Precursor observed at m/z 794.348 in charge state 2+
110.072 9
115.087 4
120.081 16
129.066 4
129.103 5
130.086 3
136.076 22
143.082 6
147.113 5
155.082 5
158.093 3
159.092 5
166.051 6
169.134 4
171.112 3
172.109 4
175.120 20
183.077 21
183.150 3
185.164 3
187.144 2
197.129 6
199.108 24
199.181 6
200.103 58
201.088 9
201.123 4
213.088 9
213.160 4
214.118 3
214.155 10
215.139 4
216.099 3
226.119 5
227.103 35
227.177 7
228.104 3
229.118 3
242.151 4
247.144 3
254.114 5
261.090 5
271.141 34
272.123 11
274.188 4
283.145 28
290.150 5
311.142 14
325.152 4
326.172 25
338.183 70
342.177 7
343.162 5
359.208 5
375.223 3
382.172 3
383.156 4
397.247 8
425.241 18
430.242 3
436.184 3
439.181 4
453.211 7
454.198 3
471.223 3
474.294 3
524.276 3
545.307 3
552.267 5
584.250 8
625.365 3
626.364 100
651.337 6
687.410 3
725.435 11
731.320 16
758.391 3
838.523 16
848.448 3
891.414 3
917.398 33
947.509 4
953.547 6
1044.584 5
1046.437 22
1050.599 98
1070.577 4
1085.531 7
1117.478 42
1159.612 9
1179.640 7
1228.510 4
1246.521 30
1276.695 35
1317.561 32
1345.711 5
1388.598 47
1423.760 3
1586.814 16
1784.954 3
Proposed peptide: AQAAEAEWFMDYR
Reliability: firm
Modified residues: none
Matched intensity: 45%
Cleavages seen: 11 of 12
Species: Streptomyces rimosus
Explained peaks: 115.087 internal-AA-CO, 120.081 Imm-F, 136.076 Imm-Y, 143.082 internal-AA, 158.093 y1-NH3, 159.092 Imm-W, 172.109 a2, 175.120 y1, 183.077 b2-NH3, 200.103 b2, 201.088 internal-AE, 254.114 b3-NH3, 271.141 b3, 272.123 internal-AAE, 325.152 b4-NH3, 338.183 y2, 342.177 b4, 343.162 internal-AAEA, 436.184 y3-NH3, 453.211 y3, 454.198 b5-NH3, 471.223 b5, 584.250 y4, 731.320 y5, 917.398 y6, 1046.437 y7, 1117.478 y8, 1228.510 y9-H2O, 1246.521 y9, 1317.561 y10, 1388.598 y11

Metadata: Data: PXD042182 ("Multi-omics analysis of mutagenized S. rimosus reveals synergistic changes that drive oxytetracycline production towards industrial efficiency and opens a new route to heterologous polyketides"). Sample organism: Streptomyces rimosus subsp. rimosus. Sample conditions: material: cells. Digest: trypsin. For these measurements the instrument was Q Exactive HF. Multiply charged fragments may be listed at their singly charged m/z, since the data were charge-deconvoluted.